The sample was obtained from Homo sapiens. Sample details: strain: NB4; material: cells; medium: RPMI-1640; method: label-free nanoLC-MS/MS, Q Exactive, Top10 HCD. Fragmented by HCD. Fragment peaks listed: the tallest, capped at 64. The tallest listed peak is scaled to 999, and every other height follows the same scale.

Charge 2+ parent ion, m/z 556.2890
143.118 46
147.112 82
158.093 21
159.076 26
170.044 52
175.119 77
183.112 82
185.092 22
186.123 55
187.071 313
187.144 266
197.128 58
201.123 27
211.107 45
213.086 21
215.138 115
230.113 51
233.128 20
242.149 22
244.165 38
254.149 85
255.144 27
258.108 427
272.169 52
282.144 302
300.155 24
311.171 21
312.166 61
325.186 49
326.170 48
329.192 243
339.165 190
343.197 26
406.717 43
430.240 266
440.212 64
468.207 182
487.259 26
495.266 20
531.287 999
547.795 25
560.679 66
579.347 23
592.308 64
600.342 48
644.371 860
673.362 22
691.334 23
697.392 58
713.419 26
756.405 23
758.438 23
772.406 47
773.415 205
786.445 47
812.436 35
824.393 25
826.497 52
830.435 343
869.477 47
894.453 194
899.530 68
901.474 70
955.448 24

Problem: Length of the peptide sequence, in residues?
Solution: Residue count: 11.

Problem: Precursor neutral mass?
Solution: 1110.563 Da = 2 × (m/z − 1.00728).

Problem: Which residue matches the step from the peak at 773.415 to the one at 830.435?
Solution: For a gap of 57.020, the match is glycine (G), with residue mass 57.021.

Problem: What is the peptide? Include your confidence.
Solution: [Gln->pyro-Glu]-QVAGEITTGPR [99%]

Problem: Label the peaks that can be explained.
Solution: y1-NH3 at 158.093 | int. TG at 159.076 | y1 at 175.119 | a2 at 183.112 | int. GE at 187.071 | int. IT-CO at 187.144 | int. IT-H2O at 197.128 | b2 at 211.107 | int. IT at 215.138 | a3 at 254.149 | y2-NH3 at 255.144 | int. AGE at 258.108 | y2 at 272.169 | b3 at 282.144 | int. GEI at 300.155 | a4 at 311.171 | y3-NH3 at 312.166 | y3 at 329.192 | b4 at 339.165 | y8-H2O++ at 406.717 | y4 at 430.240 | a5 at 440.212 | b5 at 468.207 | y5 at 531.287 | y6 at 644.371 | y7 at 773.415 | y8 at 830.435 | y9 at 901.474

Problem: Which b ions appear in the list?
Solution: b2, b3, b4 and b5.

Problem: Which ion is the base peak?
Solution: m/z 531.287: y5, the last 5 residues (TTGPR), charge 1+.

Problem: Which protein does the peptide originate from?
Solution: Electrogenic aspartate/glutamate antiporter SLC25A12, mitochondrial (SLC25A12, O75746), residues 455 to 465 (shared; other genes: 1).